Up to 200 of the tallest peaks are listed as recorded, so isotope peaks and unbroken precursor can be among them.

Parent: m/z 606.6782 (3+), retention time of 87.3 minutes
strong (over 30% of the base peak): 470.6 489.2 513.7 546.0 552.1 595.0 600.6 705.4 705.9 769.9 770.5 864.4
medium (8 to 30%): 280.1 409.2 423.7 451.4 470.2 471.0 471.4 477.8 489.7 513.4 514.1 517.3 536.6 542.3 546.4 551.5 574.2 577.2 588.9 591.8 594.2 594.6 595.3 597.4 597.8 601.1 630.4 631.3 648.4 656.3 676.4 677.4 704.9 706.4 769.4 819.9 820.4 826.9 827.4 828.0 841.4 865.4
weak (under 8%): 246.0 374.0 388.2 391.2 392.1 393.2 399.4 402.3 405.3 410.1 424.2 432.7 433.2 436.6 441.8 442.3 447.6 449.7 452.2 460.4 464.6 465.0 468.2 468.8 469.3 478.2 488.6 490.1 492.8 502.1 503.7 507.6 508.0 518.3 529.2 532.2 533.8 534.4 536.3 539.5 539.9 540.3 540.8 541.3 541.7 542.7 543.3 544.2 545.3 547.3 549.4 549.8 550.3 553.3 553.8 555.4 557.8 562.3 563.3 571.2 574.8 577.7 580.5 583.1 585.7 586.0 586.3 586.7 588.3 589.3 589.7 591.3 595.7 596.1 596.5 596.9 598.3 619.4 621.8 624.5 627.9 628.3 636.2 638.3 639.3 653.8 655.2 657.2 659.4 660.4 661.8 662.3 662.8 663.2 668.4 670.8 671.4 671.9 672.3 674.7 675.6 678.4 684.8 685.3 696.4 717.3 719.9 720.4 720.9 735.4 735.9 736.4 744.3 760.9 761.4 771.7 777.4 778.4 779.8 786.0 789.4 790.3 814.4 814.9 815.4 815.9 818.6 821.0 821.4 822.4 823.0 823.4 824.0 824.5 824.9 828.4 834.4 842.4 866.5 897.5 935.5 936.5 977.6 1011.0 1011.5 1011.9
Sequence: (+304.21)-ELTSELK(+304.21)ENF 99%
PTMs: a TMTpro tag on the N-terminus and a TMTpro tag on K7
Share of listed intensity explained: 24%
Specificity: one end was not made by the enzyme
Order not shown by the fragments: E1-T3
Identified fragments:
280.1,y2
409.2,y3
841.4,y4
477.8,y5 2+
542.3,y6 2+
648.4,b3
735.4,b4
864.4,b5
977.6,b6
489.2,b6 2+
705.4,b7 2+
769.9,b8 2+
827.4,b9 2+
630.4,b3-H2O
600.6,precursor-H2O 3+
410.1,y3 isotope
842.4,y4 isotope
865.4,b5 isotope

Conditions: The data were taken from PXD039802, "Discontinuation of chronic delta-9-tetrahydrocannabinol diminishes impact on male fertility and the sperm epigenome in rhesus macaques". Organism(s): Macaca mulatta. Sample details: run type: fraction series; material: seminal fluid; mixed conditions: pre-THC, moderate THC, heavy THC and post-discontinuation samples plus pooled reference. The peptides come from proteins digested with trypsin. Instrument = Orbitrap Fusion. MS2 resolution: low (0.5 m/z tolerance).